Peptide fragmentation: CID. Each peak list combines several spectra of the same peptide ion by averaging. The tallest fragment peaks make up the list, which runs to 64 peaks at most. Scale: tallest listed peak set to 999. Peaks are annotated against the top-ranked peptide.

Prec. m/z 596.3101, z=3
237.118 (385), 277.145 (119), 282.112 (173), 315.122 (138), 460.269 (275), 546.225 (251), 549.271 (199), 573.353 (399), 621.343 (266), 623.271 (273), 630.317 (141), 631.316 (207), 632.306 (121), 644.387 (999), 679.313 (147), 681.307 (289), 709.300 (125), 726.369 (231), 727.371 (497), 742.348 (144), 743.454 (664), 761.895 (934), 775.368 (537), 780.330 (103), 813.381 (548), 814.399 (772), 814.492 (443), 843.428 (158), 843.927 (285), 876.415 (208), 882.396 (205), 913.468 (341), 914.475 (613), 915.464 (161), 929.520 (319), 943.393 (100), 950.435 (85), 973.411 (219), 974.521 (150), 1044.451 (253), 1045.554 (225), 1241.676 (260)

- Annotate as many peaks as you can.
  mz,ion
460.269,y4
573.353,y5
644.387,y6
743.454,y7
814.492,y8
974.521,y9
1045.554,y10
1241.676,y12
621.343,y12 2+
761.895,y15 2+
843.428,y16 2+
546.225,b5
742.348,b7
813.381,b8
973.411,b9
1044.451,b10
237.118,a2
282.112,int SGH
843.927,y16 2+ M+1

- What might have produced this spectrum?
  TYSGHPVAC[Carbamidomethyl]AVAIEALK
How sure: 0.99

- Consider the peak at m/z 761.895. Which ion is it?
  m/z 761.895 = y15 2+; the last 15 residues (SGHPVACAVAIEALK), charge 2+.

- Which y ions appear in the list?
  y4, y5, y6, y7, y8, y9, y10, y12, y15 and y16.

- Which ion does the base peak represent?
  It is y6 at m/z 644.387: the last 6 residues (AIEALK), charge 1+.

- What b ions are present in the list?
  b5, b7, b8, b9 and b10.